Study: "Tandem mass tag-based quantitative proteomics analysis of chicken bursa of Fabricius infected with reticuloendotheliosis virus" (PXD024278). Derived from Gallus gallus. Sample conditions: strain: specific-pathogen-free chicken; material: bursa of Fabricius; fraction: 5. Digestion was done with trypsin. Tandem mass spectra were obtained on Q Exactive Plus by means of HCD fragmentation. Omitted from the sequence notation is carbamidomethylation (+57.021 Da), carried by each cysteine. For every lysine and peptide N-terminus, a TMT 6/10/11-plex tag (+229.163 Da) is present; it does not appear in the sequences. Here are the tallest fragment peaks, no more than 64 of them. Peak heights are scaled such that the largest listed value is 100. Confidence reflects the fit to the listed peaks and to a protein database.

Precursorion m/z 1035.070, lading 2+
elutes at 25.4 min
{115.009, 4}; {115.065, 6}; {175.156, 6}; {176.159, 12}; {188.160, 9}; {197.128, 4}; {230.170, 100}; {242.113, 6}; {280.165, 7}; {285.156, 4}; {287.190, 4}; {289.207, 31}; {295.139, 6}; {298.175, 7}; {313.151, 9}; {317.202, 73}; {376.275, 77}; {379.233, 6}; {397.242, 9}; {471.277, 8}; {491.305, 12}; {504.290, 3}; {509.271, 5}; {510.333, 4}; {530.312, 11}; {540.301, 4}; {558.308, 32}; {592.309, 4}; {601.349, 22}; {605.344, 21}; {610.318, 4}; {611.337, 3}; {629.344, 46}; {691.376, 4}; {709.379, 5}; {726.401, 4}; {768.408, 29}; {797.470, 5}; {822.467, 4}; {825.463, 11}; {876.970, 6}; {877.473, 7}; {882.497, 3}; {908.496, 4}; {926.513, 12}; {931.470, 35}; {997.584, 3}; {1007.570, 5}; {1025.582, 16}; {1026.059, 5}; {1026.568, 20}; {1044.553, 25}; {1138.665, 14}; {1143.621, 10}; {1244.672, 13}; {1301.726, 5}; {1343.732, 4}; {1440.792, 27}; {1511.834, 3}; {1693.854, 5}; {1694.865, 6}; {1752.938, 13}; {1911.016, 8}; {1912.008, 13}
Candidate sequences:
#1 SPGSAPVTVIYYNDK (99%)
Mods: only the fixed ones
Formula: C89[13C]8H151N19[15N]2O28
Calculated mass: 2068.1247 Da
Cleavages seen: 13 of 14
Protein: Ig-like domain-containing protein (A0A8V0ZVP0)
Location: 59-73
Stretches of unproven order: P2-G3
Peak assignments: 197.13 (internal PV), 230.17 (whole tag), 242.11 (internal PGS), 280.17 (internal PVT-H2O), 289.21 (a1), 298.18 (internal PVT), 313.15 (internal PGSA), 317.20 (b1), 376.28 (y1), 397.24 (internal PVTV), 471.28 (b3), 491.31 (y2), 509.27 (internal PGSAPV), 530.31 (a4), 540.30 (b4-H2O), 558.31 (b4), 601.35 (a5), 605.34 (y3), 611.34 (b5-H2O), 629.34 (b5), 726.40 (b6), 768.41 (y4), 797.47 (a7), 825.46 (b7), 876.97 (y14²⁺), 877.47 (y14²⁺ M+1), 908.50 (b8-H2O), 926.51 (b8), 931.47 (y5), 997.58 (a9), 1007.57 (b9-H2O), 1025.58 (b9), 1026.06 (p-H2O²⁺), 1044.55 (y6), 1138.67 (b10), 1143.62 (y7), 1244.67 (y8), 1301.73 (b11), 1343.73 (y9), 1440.79 (y10), 1511.83 (y11), 1693.85 (b14), 1694.87 (b14 M+1), 1752.94 (y14)